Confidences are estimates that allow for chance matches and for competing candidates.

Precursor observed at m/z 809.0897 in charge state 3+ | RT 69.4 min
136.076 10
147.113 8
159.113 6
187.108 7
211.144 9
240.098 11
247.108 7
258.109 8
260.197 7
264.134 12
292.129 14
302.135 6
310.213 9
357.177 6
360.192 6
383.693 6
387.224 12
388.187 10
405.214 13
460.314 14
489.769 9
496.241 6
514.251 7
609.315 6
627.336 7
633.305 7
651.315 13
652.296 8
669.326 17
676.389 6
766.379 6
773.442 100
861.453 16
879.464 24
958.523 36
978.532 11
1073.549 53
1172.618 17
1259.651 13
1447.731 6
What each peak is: {"147.113": "y1", "260.197": "y2", "460.314": "y4", "676.389": "y6", "773.442": "y7", "387.224": "y7^2", "958.523": "y9", "1073.549": "y10", "1172.618": "y11", "1259.651": "y12", "1447.731": "y14", "292.129": "b2", "405.214": "b3", "669.326": "b5", "766.379": "b6", "879.464": "b7", "978.532": "b8", "388.187": "b3-NH3", "651.315": "b5-H2O", "652.296": "b5-NH3", "861.453": "b7-H2O", "264.134": "a2", "159.113": "internal-VS-CO", "187.108": "internal-VS", "211.144": "internal-PL", "302.135": "internal-SVD", "310.213": "internal-PLV", "514.251": "internal-PSESL", "627.336": "internal-PSESLL", "136.076": "imm. Y"}
Candidate: QYIYTPLVSTSVDGQPSESLLK (confident)
Mods: none | Calculated monoisotopic mass: 2424.2424 Da | Cleavages seen: 15 of 21 | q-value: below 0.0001 | Protein match: Porin (SMUL_3013, A0AA86DZD5) | Taxon: Sulfurospirillum multivorans | Order not shown by the fragments: Q1-Y2, Y4-T5, S9-T10, G14-Q15, S17-E18, S19-L20

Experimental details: The study's record names Sulfurospirillum multivorans and Sulfurospirillum cavolei NBRC 109482. Sample conditions: material: cells; extract: crude extract, short SDS gel cleanup. The peptides result from digestion with trypsin. The measurements used Orbitrap Fusion as the mass spectrometer and HCD for fragmentation.